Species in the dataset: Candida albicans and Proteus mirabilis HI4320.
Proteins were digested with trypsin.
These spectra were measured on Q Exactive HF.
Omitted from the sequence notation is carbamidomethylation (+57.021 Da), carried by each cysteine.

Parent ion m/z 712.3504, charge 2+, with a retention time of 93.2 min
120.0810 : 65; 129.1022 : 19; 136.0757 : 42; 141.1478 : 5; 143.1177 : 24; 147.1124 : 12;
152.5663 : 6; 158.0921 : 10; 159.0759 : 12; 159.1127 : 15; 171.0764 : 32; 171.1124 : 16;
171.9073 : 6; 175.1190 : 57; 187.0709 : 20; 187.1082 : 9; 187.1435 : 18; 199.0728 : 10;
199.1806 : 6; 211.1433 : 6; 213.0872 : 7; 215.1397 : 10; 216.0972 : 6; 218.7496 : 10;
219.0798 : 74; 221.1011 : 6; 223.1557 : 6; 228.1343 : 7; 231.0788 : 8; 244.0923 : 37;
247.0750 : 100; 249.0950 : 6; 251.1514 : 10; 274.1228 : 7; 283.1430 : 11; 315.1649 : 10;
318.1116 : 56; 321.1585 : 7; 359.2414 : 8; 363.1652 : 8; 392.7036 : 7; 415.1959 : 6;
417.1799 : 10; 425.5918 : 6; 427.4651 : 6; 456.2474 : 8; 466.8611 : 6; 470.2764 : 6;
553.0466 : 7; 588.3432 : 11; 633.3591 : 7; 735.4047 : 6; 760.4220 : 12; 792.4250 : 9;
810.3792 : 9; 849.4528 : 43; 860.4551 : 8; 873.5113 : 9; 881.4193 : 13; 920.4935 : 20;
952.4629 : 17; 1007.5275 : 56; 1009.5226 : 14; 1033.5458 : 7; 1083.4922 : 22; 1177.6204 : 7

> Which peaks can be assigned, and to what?
y1 +R 175.1190; y3 +AL 359.2414; y5 +TQ 588.3432; y6 +F 735.4047; y7 +G 792.4250; y8 +G 849.4528; y9 +A 920.4935; y10 +S 1007.5275; y12 +AV 1177.6204; b2 +DM 247.0750; b3 +A 318.1116; b4 +V 417.1799; y1-NH3 158.0921; y4-NH3 470.2764; a2 219.0798; int(AV-CO) 143.1177; int(SA) 159.0759; int(VS-CO) 159.1127; int(AV) 171.1124; int(VS) 187.1082; int(SAG) 216.0972; int(VSAG) 315.1649; int(GGFT) 363.1652; Imm-F 120.0810

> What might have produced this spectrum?
  DMAVSAGGFTQALR (prob. 99%)

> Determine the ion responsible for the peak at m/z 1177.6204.
m/z 1177.6204 is due to y12, that is, the last 12 residues (AVSAGGFTQALR), charge 1+.

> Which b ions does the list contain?
b2, b3 and b4.

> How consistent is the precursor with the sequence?
The m/z calculates to 712.3536, so the error is -4.4 ppm.